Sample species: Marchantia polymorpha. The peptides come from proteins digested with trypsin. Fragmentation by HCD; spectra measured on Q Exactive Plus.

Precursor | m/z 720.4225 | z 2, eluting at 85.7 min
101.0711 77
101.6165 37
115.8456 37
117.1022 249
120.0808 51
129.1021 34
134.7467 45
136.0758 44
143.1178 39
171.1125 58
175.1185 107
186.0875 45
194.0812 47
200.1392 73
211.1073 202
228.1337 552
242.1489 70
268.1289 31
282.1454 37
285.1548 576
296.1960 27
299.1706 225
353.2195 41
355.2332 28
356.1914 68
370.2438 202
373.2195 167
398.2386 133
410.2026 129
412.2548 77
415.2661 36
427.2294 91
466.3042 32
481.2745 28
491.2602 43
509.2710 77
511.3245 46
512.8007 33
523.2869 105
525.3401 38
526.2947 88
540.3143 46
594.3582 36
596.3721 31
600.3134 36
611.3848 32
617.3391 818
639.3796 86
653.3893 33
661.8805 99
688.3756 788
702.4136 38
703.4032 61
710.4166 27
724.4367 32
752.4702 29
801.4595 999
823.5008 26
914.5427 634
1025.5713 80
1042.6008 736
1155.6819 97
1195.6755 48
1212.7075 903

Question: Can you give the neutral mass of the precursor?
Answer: It is 1438.830 Da, since (m/z − 1.00728) × 2 gives that value.

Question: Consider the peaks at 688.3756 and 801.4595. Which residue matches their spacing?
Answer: The residue mass of leucine or isoleucine (L/I) is 113.0841, which matches the gap of 113.0839.

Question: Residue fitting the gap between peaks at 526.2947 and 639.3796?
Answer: That is a gap of 113.0849, so it matches leucine or isoleucine (L/I) (residue mass 113.0841).

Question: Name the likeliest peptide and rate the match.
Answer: {"VQGLQILAPFPTR": "almost certain"}

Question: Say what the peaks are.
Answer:
m/z 101.0711: Imm-Q
m/z 120.0808: Imm-F
m/z 143.1178: GL-CO internal
m/z 171.1125: GL internal
m/z 175.1185: y1
m/z 186.0875: QG internal
m/z 200.1392: a2
m/z 211.1073: b2-NH3
m/z 228.1337: b2
m/z 242.1489: LQ internal
m/z 268.1289: b3-NH3
m/z 285.1548: b3
m/z 299.1706: QGL internal
m/z 355.2332: LQI internal
m/z 356.1914: y3-NH3
m/z 370.2438: a4
m/z 373.2195: y3
m/z 398.2386: b4
m/z 412.2548: GLQI internal
m/z 427.2294: QGLQ internal
m/z 509.2710: b5-NH3
m/z 512.8007: y9-H2O++
m/z 526.2947: b5
m/z 600.3134: y5-NH3
m/z 611.3848: a6
m/z 617.3391: y5
m/z 639.3796: b6
m/z 661.8805: y12-H2O++
m/z 688.3756: y6
m/z 752.4702: b7
m/z 801.4595: y7
m/z 823.5008: b8
m/z 914.5427: y8
m/z 1025.5713: y9-NH3
m/z 1042.6008: y9
m/z 1155.6819: y10
m/z 1195.6755: y11-NH3
m/z 1212.7075: y11

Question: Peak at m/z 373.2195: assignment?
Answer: The annotation at m/z 373.2195 is y3, which stands for the last 3 residues (PTR), charge 1+.